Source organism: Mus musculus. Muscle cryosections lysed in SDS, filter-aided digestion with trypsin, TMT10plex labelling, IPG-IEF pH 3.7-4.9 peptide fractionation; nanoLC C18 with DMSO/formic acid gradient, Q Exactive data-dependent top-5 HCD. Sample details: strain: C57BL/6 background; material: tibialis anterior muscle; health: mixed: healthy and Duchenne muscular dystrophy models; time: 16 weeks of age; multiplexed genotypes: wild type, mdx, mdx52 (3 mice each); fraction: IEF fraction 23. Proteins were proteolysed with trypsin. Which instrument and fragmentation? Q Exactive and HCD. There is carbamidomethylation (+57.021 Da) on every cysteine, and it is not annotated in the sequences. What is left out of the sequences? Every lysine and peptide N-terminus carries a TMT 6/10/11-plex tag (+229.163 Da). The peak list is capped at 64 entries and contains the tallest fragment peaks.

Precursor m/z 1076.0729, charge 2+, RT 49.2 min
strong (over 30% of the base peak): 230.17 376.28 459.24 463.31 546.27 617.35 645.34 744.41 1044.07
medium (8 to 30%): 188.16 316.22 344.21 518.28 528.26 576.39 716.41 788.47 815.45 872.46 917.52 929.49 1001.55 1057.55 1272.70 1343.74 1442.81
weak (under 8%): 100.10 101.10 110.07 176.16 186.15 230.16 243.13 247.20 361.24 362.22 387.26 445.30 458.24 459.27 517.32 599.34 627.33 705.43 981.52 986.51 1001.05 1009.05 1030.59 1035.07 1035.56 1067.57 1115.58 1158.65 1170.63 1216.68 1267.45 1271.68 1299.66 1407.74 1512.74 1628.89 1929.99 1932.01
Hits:
1) NDSVVAGGGAIEM[+15.9949]ELSK, probability 99%
Calculated monoisotopic mass: 2150.1295 Da | Backbone bonds with an ion: 16 of 16 | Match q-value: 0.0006 | Protein: T-complex protein 1 subunit eta (Cct7, P80313) | Organism: Mus musculus | Precursor neutral mass: 2150.131 Da
Ion assignments: 230.17 (tag ion) | 243.13 (internal-IE) | 316.22 (a1) | 344.21 (b1) | 376.28 (y1) | 445.30 (y2-H2O) | 459.24 (b2) | 463.31 (y2) | 518.28 (a3) | 528.26 (b3-H2O) | 546.27 (b3) | 576.39 (y3) | 617.35 (a4) | 627.33 (b4-H2O) | 645.34 (b4) | 705.43 (y4) | 716.41 (a5) | 744.41 (b5) | 788.47 (y5-CH4SO) | 815.45 (b6) | 872.46 (b7) | 917.52 (y6-CH4SO) | 929.49 (b8) | 981.52 (y6) | 986.51 (b9) | 1030.59 (y7-CH4SO) | 1044.07 (precursor-CH4SO^2+) | 1057.55 (b10) | 1067.57 (precursor-NH3^2+) | 1158.65 (y9-CH4SO) | 1170.63 (b11) | 1271.68 (a12) | 1272.70 (y11-CH4SO) | 1299.66 (b12) | 1343.74 (y12-CH4SO) | 1407.74 (y12) | 1442.81 (y13-CH4SO)